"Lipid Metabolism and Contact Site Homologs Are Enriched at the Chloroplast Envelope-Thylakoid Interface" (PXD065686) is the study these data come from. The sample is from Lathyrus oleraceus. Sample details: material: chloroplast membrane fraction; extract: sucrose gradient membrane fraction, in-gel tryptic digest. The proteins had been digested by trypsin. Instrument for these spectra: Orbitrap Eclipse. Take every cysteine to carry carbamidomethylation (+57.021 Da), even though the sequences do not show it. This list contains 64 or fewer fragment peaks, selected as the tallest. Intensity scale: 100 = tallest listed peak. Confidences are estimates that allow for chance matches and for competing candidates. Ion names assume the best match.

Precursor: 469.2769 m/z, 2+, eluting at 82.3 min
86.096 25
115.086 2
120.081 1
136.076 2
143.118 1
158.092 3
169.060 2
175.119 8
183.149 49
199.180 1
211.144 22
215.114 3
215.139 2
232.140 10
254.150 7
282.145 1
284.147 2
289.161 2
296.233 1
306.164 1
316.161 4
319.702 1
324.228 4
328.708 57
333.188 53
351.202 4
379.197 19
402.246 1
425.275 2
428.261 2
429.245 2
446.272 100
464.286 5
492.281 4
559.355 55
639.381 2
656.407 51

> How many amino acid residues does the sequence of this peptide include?
A total of 9 residues.

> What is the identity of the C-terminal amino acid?
R (arginine).

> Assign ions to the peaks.
y1 (175.12), y2 (232.14), y3 (333.19), y4 (446.27), y5 (559.36), y6 (656.41), y6(2+) (328.71), b2 (169.06), b3 (282.15), b4 (379.20), b5 (492.28), y1-17 (158.09), y2-17 (215.11), y3-17 (316.16), y4-18 (428.26), y4-17 (429.25), y6-17 (639.38), y6-18(2+) (319.70), a3 (254.15), a4 (351.20), a5 (464.29), int(IP-28) (183.15), int(IP) (211.14), int(IT) (215.14), int(IPL) (324.23), int(PLIT) (425.28), immonium L/I (86.10)

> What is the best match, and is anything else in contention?
[Gln->pyro-Glu]-QGIPLITGR
P(correct): 99%